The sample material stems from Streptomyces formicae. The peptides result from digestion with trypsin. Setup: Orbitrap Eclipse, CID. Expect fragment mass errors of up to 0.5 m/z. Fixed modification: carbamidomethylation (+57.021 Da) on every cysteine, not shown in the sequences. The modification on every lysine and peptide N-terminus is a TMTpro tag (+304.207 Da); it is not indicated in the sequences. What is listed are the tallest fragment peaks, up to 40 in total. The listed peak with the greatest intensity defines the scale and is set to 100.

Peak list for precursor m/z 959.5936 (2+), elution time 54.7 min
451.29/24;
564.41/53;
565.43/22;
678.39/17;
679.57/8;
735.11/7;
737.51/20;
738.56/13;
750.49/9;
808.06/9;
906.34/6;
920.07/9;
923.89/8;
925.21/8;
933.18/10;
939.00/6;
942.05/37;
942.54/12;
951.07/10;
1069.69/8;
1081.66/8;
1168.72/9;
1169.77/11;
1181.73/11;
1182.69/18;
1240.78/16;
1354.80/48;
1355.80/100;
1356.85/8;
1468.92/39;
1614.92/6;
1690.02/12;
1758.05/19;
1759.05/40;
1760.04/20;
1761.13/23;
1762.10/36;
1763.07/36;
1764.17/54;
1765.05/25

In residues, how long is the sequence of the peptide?
Number of residues: 10.

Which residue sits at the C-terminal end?
That is lysine (K).

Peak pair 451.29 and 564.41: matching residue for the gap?
Measured gap 113.12 versus residue mass 113.08: a match to leucine or isoleucine (L/I).

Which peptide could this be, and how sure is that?
KTGSSVADIK
How sure: 99%
Close rivals: none

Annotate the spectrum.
[(451.29, "y1"), (564.41, "y2"), (750.49, "y4"), (1181.73, "y9"), (737.51, "b1"), (1069.69, "b5"), (1168.72, "b6"), (1354.80, "b8"), (678.39, "b8(2+)"), (565.43, "y2 13C")]

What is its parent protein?
Malate dehydrogenase (mdh, A0A291QDZ5), residues 171 to 180.

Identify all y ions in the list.
y1, y2, y4 and y9.

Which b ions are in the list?
b1, b5, b6 and b8.